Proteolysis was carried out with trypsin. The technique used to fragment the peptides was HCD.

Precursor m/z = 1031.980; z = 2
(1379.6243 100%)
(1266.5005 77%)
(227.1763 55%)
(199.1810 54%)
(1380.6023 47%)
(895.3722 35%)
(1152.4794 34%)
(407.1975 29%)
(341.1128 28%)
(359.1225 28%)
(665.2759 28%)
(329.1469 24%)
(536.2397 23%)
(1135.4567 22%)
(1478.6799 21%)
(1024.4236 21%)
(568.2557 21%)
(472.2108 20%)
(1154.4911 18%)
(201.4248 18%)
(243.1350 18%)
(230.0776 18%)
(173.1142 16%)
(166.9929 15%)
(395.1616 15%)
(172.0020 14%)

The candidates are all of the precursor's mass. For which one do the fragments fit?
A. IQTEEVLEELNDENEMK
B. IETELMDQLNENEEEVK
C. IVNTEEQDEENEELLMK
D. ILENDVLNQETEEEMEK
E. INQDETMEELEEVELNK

ILENDVLNQETEEEMEK, listed as D. Tally of matched b and y ions: 1 for A, 1 for B, 0 for C, 10 for D and 0 for E.

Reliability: firm
Fragment annotation:
ion	m/z
y3 +MEK	407.1975
y4 +E	536.2397
y5 +E	665.2759
y7 +TE	895.3722
y8 +E	1024.4236
y9 +Q	1152.4794
y10 +N	1266.5005
y11 +L	1379.6243
y12 +V	1478.6799
b2 +IL	227.1763
y9-NH3	1135.4567
b5-NH3	568.2557
a2	199.1810
ND internal	230.0776
LE internal	243.1350
NDV internal	329.1469
END-H2O internal	341.1128
END internal	359.1225